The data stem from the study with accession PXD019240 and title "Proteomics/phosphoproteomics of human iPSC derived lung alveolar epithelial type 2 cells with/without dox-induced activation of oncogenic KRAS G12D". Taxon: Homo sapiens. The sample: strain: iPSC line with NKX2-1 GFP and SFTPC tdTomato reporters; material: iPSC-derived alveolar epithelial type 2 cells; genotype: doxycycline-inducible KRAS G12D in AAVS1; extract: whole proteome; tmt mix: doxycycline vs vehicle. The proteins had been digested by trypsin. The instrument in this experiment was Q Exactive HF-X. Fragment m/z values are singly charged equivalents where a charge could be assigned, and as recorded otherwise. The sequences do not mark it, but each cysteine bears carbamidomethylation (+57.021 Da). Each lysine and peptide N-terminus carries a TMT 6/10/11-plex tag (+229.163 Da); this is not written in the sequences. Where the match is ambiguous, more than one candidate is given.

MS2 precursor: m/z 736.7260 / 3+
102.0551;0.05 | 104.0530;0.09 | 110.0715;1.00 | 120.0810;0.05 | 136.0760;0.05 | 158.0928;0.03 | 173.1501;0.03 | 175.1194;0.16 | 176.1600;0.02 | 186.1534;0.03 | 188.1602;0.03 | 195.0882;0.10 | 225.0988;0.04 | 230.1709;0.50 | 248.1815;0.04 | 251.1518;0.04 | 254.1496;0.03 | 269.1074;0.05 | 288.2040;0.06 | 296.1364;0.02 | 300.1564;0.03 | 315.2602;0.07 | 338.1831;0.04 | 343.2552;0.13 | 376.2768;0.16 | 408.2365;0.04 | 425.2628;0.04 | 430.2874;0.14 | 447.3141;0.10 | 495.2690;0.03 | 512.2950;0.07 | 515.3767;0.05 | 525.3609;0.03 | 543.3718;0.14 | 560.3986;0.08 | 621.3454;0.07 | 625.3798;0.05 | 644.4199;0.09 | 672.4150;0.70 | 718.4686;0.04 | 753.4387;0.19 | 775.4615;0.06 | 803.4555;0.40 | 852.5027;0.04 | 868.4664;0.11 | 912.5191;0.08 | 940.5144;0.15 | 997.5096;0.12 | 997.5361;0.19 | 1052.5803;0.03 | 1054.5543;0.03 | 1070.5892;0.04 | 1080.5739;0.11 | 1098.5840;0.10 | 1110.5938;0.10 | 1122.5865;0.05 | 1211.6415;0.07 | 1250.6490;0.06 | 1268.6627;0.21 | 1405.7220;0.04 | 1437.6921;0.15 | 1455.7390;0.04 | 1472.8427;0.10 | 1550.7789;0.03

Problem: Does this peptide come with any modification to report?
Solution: Negative.

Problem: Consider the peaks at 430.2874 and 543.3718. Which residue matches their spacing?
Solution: The difference is 113.0844, which corresponds to leucine or isoleucine (L/I), residue mass 113.0841.

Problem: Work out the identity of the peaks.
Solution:
175.1194	y1
288.2040	y2
425.2628	y3
512.2950	y4
625.3798	y5
753.4387	y6
868.4664	y7
997.5096	y8
1110.5938	y9
1268.6627	y11
1405.7220	y12
343.2552	b1
430.2874	b2
543.3718	b3
672.4150	b4
803.4555	b5
940.5144	b6
997.5361	b7
1098.5840	b8
1455.7390	b11
158.0928	y1-NH3
408.2365	y3-NH3
495.2690	y4-NH3
1250.6490	y11-H2O
525.3609	b3-H2O
1080.5739	b8-H2O
315.2602	a1
515.3767	a3
644.4199	a4
775.4615	a5
912.5191	a6
1070.5892	a8
195.0882	int(HG)
225.0988	int(SH)
251.1518	int(HL)
269.1074	int(MH)
296.1364	int(HGT)
338.1831	int(LSH)
102.0551	E immonium
104.0530	M immonium
110.0715	H immonium
230.1709	intact tag

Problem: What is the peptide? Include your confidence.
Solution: ISIEMHGTLEDQLSHLR
Probability correct: 99%

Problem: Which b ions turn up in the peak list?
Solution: b1, b2, b3, b4, b5, b6, b7, b8 and b11.